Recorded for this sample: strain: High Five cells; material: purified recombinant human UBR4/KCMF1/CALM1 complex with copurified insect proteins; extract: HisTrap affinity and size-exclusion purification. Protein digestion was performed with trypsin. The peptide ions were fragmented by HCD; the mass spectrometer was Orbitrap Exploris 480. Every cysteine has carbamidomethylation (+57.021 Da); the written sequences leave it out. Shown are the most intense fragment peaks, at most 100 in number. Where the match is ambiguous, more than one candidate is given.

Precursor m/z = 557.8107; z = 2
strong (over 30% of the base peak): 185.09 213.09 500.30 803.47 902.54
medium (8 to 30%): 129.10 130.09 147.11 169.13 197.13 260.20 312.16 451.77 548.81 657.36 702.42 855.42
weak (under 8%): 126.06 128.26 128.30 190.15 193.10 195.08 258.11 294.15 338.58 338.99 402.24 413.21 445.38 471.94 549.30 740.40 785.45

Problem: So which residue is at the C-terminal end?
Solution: It is lysine (K).

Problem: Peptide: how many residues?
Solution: The peptide has 10 residues.

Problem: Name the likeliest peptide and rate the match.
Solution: DPVTGKQELK, 0.99

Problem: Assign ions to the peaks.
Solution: 147.11 y(1); 260.20 y(2); 702.42 y(6); 803.47 y(7); 402.24 y(7)++; 902.54 y(8); 451.77 y(8)++; 500.30 y(9)++; 213.09 b(2); 312.16 b(3); 413.21 b(4); 855.42 b(8); 129.10 y(1)-H2O; 130.09 y(1)-NH3; 785.45 y(7)-H2O; 195.08 b(2)-H2O; 294.15 b(3)-H2O; 185.09 a(2); 548.81 parent-H2O++; 549.30 parent-NH3++; 169.13 int PV-CO; 197.13 int PV; 258.11 int QE

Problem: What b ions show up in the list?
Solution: b2, b3, b4 and b8.

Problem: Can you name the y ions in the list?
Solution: y1, y2, y6, y7, y8 and y9.

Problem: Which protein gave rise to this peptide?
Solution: Protein 4.1 homolog isoform X1 (LOC113494423, A0A7E5VJS5), residues 1954 to 1963.

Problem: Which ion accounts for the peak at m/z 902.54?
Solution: Assignment for m/z 902.54: y(8), i.e. the last 8 residues (VTGKQELK), charge 1+.